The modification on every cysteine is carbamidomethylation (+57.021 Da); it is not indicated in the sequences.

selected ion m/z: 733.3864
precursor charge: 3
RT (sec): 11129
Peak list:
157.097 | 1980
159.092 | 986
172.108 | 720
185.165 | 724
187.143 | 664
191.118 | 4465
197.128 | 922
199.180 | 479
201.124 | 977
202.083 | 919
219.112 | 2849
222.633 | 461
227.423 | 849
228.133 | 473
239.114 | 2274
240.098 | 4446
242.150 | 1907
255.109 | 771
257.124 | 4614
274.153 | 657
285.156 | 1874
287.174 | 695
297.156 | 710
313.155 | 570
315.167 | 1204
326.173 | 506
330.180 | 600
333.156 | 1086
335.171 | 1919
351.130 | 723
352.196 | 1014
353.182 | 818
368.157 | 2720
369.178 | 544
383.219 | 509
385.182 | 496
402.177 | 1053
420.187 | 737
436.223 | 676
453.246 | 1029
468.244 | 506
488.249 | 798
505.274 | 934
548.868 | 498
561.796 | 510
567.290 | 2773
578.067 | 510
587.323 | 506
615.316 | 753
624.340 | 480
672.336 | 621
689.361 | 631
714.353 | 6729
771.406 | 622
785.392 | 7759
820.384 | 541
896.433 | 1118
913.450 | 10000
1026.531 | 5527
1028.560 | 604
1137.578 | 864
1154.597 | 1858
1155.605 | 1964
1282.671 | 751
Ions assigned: y2+ +YR(me) = 352.196, y3+ +T = 453.246, y4+ +N = 567.290, y5+ +F = 714.353, y6+ +A = 785.392, y7+ +Q = 913.450, y8+ +L = 1026.531, y9+ +Q = 1154.597, b2+ +FA = 219.112, b3+ +N = 333.156, b4+ +S = 420.187, b7+ +LVG = 689.361, y1-NH3+ = 172.108, y2-NH3+ = 335.171, y3-NH3+ = 436.223, y7-NH3+ = 896.433, y9-NH3+ = 1137.578, b4-H2O+ = 402.177, b6-NH3+ = 615.316, b7-NH3+ = 672.336, b8-NH3+ = 771.406, a2+ = 191.118, int VG = 157.097, int SL = 201.124, int NS = 202.083, int VQ = 228.133, int QL = 242.150, int QQ = 257.124, int GVQ = 285.156, int NSL-H2O = 297.156, int NSL = 315.167, int QQQ = 385.182, y9+ iso1 = 1155.605
Assignment: FANSLVGVQQQLQAFNTYR(me) 0.90
Modifications: methylation on R19; Calculated monoisotopic mass: 2197.1280 Da; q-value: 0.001; Source protein: Spectrin beta chain, non-erythrocytic 1 (Sptbn1, Q62261); Protein positions: 330-348; Species: Mus musculus

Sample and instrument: Biological source: Mus musculus. The study built a mouse with a hemagglutinin (HA) tag inserted specifically into the short dystrophin product Dp71, to follow native Dp71 expression in the brain. Anti-HA pull-downs were used to find Dp71 binding partners in synaptic and glial complexes. The one run deposited comes from the tag-insertion (transgenic) mouse. Digestion was done with trypsin. Instrument: Q Exactive; fragmentation: HCD.